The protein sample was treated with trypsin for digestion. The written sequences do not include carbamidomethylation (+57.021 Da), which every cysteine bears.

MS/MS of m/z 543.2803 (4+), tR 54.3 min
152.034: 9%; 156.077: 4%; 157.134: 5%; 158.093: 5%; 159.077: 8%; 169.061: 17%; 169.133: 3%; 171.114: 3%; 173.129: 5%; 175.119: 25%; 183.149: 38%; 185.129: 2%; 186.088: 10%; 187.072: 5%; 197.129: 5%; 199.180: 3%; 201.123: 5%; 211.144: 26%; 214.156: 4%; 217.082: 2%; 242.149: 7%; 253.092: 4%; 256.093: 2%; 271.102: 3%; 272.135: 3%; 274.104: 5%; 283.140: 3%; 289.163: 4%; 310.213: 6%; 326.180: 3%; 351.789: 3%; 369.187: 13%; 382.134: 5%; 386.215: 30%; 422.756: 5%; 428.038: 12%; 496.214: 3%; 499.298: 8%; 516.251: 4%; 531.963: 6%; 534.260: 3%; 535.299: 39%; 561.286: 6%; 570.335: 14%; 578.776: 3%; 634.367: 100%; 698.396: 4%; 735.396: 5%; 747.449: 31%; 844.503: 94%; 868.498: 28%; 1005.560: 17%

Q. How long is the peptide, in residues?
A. The peptide has 20 residues.

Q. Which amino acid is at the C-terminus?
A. Arginine (R).

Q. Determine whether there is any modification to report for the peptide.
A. None to report.

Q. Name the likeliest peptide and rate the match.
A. GQDASIEHDIVHGLQALPNR
Assignment confidence: 99%

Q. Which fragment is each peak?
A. 158.093 a2, 169.061 b2-NH3, 175.119 y1, 186.088 b2, 256.093 int(DAS-H2O), 272.135 y2-NH3, 274.104 int(DAS), 289.163 y2, 369.187 y3-NH3, 382.134 int(EHD), 386.215 y3, 499.298 y4, 534.260 b15(3+), 570.335 y5, 698.396 y6, 735.396 y13(2+), 868.498 y8, 1005.560 y9